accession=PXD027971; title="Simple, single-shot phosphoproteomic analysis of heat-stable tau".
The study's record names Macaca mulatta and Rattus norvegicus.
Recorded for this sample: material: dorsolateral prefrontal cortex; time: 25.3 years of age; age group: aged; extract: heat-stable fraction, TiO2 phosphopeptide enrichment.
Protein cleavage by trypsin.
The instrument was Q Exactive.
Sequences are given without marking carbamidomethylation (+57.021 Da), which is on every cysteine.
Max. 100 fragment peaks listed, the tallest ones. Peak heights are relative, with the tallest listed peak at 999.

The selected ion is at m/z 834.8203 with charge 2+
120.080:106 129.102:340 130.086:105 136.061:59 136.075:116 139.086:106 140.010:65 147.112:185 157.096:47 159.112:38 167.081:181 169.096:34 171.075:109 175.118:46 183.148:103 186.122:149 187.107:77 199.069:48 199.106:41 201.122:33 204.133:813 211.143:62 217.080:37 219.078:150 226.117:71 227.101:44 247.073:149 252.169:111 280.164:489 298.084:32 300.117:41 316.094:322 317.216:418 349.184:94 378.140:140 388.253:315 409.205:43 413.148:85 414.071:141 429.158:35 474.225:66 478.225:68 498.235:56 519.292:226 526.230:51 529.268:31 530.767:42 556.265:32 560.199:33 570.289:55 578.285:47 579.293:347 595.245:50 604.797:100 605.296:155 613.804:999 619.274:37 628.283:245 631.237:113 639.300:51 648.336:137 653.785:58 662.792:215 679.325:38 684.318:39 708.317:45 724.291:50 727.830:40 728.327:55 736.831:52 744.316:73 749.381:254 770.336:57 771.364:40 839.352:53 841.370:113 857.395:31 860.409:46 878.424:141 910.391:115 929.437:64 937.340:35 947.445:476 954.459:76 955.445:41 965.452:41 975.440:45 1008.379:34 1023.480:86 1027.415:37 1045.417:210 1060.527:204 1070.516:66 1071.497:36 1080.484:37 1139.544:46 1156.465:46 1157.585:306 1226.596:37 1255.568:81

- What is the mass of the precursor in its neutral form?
  1667.626 Da [(m/z − 1.00728) × 2].

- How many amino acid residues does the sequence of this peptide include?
  Residue count: 14.

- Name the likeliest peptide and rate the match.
    DMS[Phospho]PLS[Phospho]ETEMALGK 0.99

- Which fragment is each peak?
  {"129.102": "y1-H2O", "130.086": "y1-NH3", "147.112": "y1", "183.148": "int. PL-CO", "186.122": "y2-H2O", "187.107": "y2-NH3", "204.133": "y2", "211.143": "int. PL", "219.078": "a2", "247.073": "b2", "316.094": "b3-H3PO4", "317.216": "y3", "378.140": "int. S[Phospho]PL", "388.253": "y4", "413.148": "b4-H3PO4", "414.071": "b3", "474.225": "y9-H3PO4++", "519.292": "y5", "526.230": "b5-H3PO4", "530.767": "y10-H3PO4++", "579.293": "y11-H3PO4++", "619.274": "y11-H2O++", "628.283": "y11++", "648.336": "y6", "662.792": "y12-H3PO4++", "749.381": "y7", "860.409": "y8-H2O", "878.424": "y8", "947.445": "y9-H3PO4", "1027.415": "y9-H2O", "1045.417": "y9", "1060.527": "y10-H3PO4", "1157.585": "y11-H3PO4"}

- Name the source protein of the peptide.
  Microtubule-associated protein (MAP4, F7BEU8, Macaca mulatta), residues 488 to 501 (shared; other genes: 2).

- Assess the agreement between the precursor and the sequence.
  Calculated m/z 834.8185 implies an error of +2.1 ppm.

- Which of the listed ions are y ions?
  y1, y2, y3, y4, y5, y6, y7, y8, y9 and y11.